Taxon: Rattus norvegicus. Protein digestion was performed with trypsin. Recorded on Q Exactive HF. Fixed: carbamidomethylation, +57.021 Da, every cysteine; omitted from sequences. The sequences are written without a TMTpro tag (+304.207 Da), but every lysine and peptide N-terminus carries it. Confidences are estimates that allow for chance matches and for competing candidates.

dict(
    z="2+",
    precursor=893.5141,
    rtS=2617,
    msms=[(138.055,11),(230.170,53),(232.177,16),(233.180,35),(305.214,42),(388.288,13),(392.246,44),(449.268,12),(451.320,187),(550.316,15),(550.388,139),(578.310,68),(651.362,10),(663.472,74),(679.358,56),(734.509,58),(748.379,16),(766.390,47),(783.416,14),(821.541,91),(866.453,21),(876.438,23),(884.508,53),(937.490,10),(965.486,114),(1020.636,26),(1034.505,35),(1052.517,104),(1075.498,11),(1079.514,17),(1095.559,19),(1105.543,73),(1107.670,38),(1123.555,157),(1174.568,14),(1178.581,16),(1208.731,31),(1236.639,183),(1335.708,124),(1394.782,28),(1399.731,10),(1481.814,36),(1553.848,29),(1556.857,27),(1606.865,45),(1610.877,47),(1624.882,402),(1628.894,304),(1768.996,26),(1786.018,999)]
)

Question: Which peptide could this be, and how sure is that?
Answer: SGETSQASAIVK, confident

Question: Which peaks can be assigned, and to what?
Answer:
305.21: intact tag
392.25: b1
449.27: b2
451.32: y1
550.32: a3
550.39: y2
578.31: b3
651.36: a4
663.47: y3
679.36: b4
734.51: y4
748.38: b5-H2O
766.39: b5
821.54: y5
876.44: b6-H2O
884.51: precursor-H2O²⁺
937.49: a7
965.49: b7
1020.64: y7
1034.51: b8-H2O
1052.52: b8
1095.56: a9
1105.54: b9-H2O
1107.67: y8
1123.56: b9
1236.64: b10
1335.71: b11
1394.78: y11
1786.02: precursor

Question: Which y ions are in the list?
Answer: y1, y2, y3, y4, y5, y7, y8 and y11.

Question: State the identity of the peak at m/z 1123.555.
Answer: Ion b9 is the peak at m/z 1123.555: the first 9 residues (SGETSQASA), charge 1+.

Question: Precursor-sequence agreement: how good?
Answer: Computed m/z 893.5137, giving +0.4 ppm error.